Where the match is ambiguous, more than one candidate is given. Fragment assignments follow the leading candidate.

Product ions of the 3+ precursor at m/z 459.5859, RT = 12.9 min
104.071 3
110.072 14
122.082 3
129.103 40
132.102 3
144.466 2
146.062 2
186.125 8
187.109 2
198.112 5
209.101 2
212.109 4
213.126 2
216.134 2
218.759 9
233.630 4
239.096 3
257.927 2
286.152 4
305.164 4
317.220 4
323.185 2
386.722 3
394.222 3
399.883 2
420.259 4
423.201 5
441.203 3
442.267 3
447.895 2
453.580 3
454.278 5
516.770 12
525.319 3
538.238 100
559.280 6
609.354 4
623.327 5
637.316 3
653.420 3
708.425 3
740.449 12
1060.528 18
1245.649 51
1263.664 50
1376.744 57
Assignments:
mz,ion
132.10,y1 +I
317.22,y3 +GK
454.28,y4 +H
525.32,y5 +A
740.45,y7 +SK
420.26,y8++ +V
286.15,b2 +RE
212.11,b3++ +H
538.24,b4 +D
637.32,b5 +V
1060.53,b9
559.28,b10++ +G
1245.65,b11 +K
623.33,b11++
453.58,precursor-H2O+++
1376.74,precursor
186.13,GK internal
187.11,VS internal
216.13,SK internal
323.19,HGK internal
394.22,KAHG internal
110.07,imm. H
First choice: REHDVSKAHGKI
Estimated probability: 99%
Next best: -
Modifications: none; Chemical formula: C58H97N21O18; Intensity explained: 65%; Neutral mass: 1375.736 Da

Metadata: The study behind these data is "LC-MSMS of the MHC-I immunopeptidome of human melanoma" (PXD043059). Species: Homo sapiens. Experimental condition: extract: MHC class I immunoprecipitated peptides. Enzyme: none (no digestion step). Measurements were performed with orbitrap as the instrument.